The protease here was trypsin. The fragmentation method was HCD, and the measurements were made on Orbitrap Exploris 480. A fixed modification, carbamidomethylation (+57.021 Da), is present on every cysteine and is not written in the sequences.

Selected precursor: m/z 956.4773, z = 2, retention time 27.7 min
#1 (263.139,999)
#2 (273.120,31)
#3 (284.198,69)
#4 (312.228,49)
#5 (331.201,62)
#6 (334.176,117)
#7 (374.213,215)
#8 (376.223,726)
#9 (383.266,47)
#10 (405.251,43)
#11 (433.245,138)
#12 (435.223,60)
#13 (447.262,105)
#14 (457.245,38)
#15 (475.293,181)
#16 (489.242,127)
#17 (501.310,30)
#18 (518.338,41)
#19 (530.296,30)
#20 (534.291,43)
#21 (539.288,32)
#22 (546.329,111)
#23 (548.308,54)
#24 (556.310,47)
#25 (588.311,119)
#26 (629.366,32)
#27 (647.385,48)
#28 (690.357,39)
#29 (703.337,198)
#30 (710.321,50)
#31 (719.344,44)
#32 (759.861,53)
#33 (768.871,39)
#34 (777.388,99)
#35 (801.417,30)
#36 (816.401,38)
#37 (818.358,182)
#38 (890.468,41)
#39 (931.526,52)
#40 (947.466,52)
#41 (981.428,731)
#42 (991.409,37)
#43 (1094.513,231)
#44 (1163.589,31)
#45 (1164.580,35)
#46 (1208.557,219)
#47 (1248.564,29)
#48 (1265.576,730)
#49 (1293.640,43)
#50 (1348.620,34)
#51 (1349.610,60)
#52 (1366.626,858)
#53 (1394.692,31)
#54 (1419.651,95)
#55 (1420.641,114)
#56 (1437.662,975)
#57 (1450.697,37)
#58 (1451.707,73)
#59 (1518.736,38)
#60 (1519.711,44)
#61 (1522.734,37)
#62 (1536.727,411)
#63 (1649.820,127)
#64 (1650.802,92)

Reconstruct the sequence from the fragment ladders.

Neutral precursor mass: 1910.940 Da, from m/z 956.4773 at charge 2+.

Reading the y ions from the C-terminus, with water plus a proton (19.018) as the start:
y(n) 374.213: +355.195 = an unresolved gap
y(n) 489.242: +115.029 = D
y(n) 588.311: +99.069 = V
y(n) 703.337: +115.026 = D
y(n) 818.358: +115.021 = D
y(n) 981.428: +163.070 = Y
y(n) 1094.513: +113.085 = L/I
y(n) 1208.557: +114.044 = N
y(n) 1265.576: +57.019 = G
y(n) 1366.626: +101.050 = T
y(n) 1437.662: +71.036 = A
y(n) 1536.727: +99.065 = V
y(n) 1649.820: +113.093 = L/I
Remaining mass between the last y ion and MH+: 262.13 = a mass that would fit V + Y

b series, read from the N-terminus, starting from a proton (1.007):
b2 263.139: +262.132 = a mass that would fit V + Y
b3 376.223: +113.084 = L/I
b4 475.293: +99.070 = V
b5 546.329: +71.036 = A
b(n) 931.526: +385.197 = an unresolved gap

That gives <262.132>LVATGNLYDDVD<355.195>; these steps do not settle the rest. Leu and Ile weigh the same, so both are written L.

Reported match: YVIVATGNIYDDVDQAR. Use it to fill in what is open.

262.132: YV, 262.132 by calculation
355.195: QAR, 355.197 by calculation
Whole peptide: calculated 1910.937 Da, measured 1910.940.

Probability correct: 99%
Ions assigned: 374.213 (y3); 489.242 (y4); 588.311 (y5); 703.337 (y6); 818.358 (y7); 981.428 (y8); 1094.513 (y9); 1208.557 (y10); 1265.576 (y11); 1366.626 (y12); 1437.662 (y13); 1536.727 (y14); 768.871 (y14²⁺); 1649.820 (y15); 263.139 (b2); 376.223 (b3); 475.293 (b4); 546.329 (b5); 931.526 (b9); 1348.620 (y12-H2O); 1349.610 (y12-NH3); 1419.651 (y13-H2O); 1420.641 (y13-NH3); 1519.711 (y14-NH3); 759.861 (y14-H2O²⁺); 816.401 (y15-H2O²⁺); 629.366 (b6-H2O); 801.417 (b8-NH3); 518.338 (a5); 947.466 (precursor-H2O²⁺); 273.120 (int. TGN); 284.198 (int. IVA); 312.228 (int. VIV); 383.266 (int. VIVA)